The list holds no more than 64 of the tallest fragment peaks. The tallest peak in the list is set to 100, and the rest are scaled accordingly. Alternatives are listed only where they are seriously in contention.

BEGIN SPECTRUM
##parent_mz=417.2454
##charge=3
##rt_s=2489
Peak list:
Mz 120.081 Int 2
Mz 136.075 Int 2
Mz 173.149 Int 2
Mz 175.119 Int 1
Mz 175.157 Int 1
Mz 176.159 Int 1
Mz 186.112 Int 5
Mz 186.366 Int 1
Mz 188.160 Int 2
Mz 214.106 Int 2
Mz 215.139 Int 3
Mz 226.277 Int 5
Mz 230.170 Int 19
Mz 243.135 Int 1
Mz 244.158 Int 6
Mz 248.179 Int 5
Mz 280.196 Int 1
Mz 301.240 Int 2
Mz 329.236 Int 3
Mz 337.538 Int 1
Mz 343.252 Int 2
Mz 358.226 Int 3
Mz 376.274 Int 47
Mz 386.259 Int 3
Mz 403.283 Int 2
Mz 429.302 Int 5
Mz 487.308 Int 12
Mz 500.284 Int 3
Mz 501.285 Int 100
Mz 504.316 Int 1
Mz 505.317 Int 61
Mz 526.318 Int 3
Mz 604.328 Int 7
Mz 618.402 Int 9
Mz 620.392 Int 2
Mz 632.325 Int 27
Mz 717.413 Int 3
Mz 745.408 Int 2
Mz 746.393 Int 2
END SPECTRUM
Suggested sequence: [TMT6plex]-VGDMLEK[TMT6plex]
Confidence: confident
PTMs: a TMT 6/10/11-plex tag on the N-terminus and a TMT 6/10/11-plex tag on K7; Calculated monoisotopic mass: 1248.7154 Da; Cleavages seen: 6 of 6; Protein: PCI domain-containing protein 2 (PCID2, Q5JVF3); Residues: 134-140; Order not shown by the fragments: none
Fragment assignments: 501.29 = b3 | 505.32 = y2 | 376.27 = y1 | 632.33 = b4 | 230.17 = tag ion | 487.31 = y2-H2O | 618.40 = y3 | 604.33 = a4 | 244.16 = y2-H2O++ | 329.24 = b1 | 717.41 = a5 | 386.26 = b2 | 215.14 = internal LE-CO | 745.41 = b5 | 301.24 = a1 | 243.14 = internal LE

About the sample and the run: Derived from Homo sapiens. The sample: strain: SaOS-2; material: osteosarcoma cells; tmt mix: MST4 overexpression and empty vector control, three replicates each. The proteins had been digested by trypsin. MS instrument: Orbitrap Fusion | fragmentation: HCD.